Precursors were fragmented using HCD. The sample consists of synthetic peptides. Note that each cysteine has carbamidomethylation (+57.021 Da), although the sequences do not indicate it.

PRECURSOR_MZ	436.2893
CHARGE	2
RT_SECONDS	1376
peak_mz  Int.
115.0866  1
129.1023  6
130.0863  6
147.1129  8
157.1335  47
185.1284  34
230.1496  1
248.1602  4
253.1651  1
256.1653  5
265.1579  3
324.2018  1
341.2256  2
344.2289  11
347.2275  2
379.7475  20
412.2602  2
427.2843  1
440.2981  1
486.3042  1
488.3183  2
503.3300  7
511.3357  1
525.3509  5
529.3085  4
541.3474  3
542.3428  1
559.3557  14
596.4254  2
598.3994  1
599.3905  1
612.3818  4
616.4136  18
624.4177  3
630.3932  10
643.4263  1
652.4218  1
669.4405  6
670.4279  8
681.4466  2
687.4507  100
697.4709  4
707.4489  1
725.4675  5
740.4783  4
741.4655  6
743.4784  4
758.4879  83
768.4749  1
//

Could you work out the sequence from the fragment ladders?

In neutral form, the 2+ precursor at m/z 436.2893 has a mass of 870.564 Da.

Reading the y ions from the C-terminus, with water plus a proton (19.018) as the start:
y1 147.1129: +128.0951 = K
y2 248.1602: +101.0473 = T
y3 347.2275: +99.0673 = V
y4 503.3300: +156.1025 = R
y5 616.4136: +113.0836 = L/I
y6 687.4507: +71.0371 = A
y7 758.4879: +71.0372 = A
Beyond the last y ion, up to the whole peptide (MH+): 113.08 = L/I

From the N-terminus, the b series, with one proton (1.007) as its origin:
b2 185.1284: +184.1211 = a gap that may be A + L/I (this step gives no order)
b3 256.1653: +71.0369 = A
b5 525.3509: +269.1856 = a gap that may be L/I + R (this step gives no order)
b6 624.4177: +99.0668 = V
b7 725.4675: +101.0498 = T
Subtract the last b ion from the whole peptide (MH+, less water): 128.09 = K

The matching peptide is LAALRVTK; 870.565 Da is its calculated mass. Telling L from I takes more than these masses.

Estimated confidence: high
Interpreted peaks: {"y1": 147.11, "y2": 248.16, "y3": 347.23, "y4": 503.33, "y5": 616.41, "y6": 687.45, "y6^2": 344.23, "y7": 758.49, "y7^2": 379.75, "b2": 185.13, "b3": 256.17, "b5": 525.35, "b6": 624.42, "b7": 725.47, "y1-H2O": 129.10, "y1-NH3": 130.09, "y2-H2O": 230.15, "y4-NH3": 486.30, "y5-H2O": 598.40, "y5-NH3": 599.39, "y6-H2O": 669.44, "y6-NH3": 670.43, "y7-H2O": 740.48, "y7-NH3": 741.47, "b7-H2O": 707.45, "a2": 157.13, "a6": 596.43, "a7": 697.47, "p-H2O^2": 427.28, "int. ALRV": 440.30}